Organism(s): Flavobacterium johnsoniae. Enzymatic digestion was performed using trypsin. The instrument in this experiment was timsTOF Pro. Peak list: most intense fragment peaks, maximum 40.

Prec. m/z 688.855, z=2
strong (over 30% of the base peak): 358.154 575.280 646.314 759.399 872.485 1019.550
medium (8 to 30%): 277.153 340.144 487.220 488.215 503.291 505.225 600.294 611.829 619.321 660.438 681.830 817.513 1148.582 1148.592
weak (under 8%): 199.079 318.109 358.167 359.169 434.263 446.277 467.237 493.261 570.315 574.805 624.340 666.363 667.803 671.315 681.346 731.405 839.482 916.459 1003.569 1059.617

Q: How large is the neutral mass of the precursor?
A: 1375.695 Da, the result of (m/z minus 1.00728) times 2.

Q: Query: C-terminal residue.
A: R, that is, arginine.

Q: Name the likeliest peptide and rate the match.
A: EVEFLLAEAAER
Estimated confidence: 99%
Other contenders: -

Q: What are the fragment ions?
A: y7 (759.40), y6 (646.31), y8 (872.49), y9 (1019.55), y5 (575.28), b4-H2O (487.22), b5-H2O (600.29), b4 (505.23), b3-H2O (340.14), y10 (1148.59), y10^2 (574.81), b3 (358.17), y11^2 (624.34), b6 (731.41)

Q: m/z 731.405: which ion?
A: You are looking at b6 at m/z 731.405, which corresponds to the first 6 residues (EVEFLL), charge 1+.